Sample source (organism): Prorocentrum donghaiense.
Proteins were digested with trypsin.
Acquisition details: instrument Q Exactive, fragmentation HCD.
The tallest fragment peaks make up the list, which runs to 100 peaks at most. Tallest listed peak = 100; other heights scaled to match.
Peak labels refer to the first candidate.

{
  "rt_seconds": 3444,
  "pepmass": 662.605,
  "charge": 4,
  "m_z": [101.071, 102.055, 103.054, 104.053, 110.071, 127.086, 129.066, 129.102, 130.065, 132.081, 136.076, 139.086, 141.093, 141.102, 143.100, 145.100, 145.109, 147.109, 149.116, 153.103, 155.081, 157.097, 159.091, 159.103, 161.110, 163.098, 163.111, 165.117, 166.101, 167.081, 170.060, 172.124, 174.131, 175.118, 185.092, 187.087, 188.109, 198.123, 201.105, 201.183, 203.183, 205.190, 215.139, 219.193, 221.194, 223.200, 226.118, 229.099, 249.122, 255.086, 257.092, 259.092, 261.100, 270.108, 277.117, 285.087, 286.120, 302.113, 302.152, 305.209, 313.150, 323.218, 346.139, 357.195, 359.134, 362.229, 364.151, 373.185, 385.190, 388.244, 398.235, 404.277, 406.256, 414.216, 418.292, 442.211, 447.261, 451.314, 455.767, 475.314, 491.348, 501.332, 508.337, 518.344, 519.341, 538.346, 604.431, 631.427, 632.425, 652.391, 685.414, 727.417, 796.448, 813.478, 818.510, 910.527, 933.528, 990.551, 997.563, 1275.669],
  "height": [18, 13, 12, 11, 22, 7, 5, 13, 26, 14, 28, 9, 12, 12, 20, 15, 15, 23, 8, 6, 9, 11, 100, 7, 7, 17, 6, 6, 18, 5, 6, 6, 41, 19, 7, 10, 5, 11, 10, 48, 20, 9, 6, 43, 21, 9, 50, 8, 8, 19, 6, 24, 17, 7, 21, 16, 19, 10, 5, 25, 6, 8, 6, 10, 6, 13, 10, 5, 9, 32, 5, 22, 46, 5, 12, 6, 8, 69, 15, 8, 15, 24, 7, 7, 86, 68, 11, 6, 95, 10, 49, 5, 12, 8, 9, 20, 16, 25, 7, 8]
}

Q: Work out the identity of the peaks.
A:
- y_1, 451.314
- y_2, 538.346
- y_3, 685.414
- y_4, 813.478
- y_5, 910.527
- y_5(2+), 455.767
- y_6, 997.563
- b_1, 406.256
- b_2, 519.341
- b_3, 632.425
- b_4, 818.510
- b_5, 933.528
- b_6, 990.551
- b_9, 1275.669
- y_4-NH3, 796.448
- y_4-H2O(2+), 398.235
- b_2-H2O, 501.332
- a_2, 491.348
- a_3, 604.431
- int N[Deamidated]GP, 270.108
- int GPM, 286.120
- int SPQ, 313.150
- int FES-H2O, 346.139
- int WN[Deamidated]G, 359.134
- int FES, 364.151
- int PQF, 373.185
- int PMGV, 385.190
- imm(Q), 101.071
- imm(E), 102.055
- imm(M), 104.053
- imm(W), 159.091
- intact tag, 305.209

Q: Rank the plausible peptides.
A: [iTRAQ8plex]-TIIWN[Deamidated]GPMGVFESPQFSK[iTRAQ8plex], probability 99%

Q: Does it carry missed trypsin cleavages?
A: Missed cleavages: none.

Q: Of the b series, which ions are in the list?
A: b1, b2, b3, b4, b5, b6 and b9.